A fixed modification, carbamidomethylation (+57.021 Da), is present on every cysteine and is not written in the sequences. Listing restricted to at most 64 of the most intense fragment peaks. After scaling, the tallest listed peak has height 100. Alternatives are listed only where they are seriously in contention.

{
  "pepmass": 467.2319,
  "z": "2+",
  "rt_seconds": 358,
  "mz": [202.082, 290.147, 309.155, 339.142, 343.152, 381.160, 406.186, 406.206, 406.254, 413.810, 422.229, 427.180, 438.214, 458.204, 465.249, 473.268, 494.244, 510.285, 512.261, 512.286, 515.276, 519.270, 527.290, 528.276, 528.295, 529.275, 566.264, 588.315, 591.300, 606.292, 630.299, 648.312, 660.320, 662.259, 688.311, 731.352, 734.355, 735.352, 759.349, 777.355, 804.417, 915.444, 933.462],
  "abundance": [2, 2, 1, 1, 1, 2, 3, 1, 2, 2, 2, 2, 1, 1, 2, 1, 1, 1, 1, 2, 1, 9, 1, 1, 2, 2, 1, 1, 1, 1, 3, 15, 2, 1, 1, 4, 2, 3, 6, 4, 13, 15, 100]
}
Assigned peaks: 406.19 (y3), 519.27 (y4), 648.31 (y5), 804.42 (y6), 528.28 (b4), 688.31 (b5), 759.35 (b6), 630.30 (y5-H2O), 731.35 (a6), 933.46 (p)
Top candidate: EREICAR (99%)
Mods: only the fixed ones
Elemental formula: C36H64N14O13S
Monoisotopic mass: 932.4498 Da
Bonds covered: 6 of 6
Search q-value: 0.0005
Taxon: Brucella abortus

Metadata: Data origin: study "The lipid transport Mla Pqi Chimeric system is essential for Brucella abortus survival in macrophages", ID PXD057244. Material from Brucella abortus was analysed. Recorded for this sample: material: cell lysate; extract: Strep-tag affinity pull-down of MpcA (MagStrep XT beads). The protein sample was treated with trypsin for digestion. Spectra were acquired on timsTOF Pro.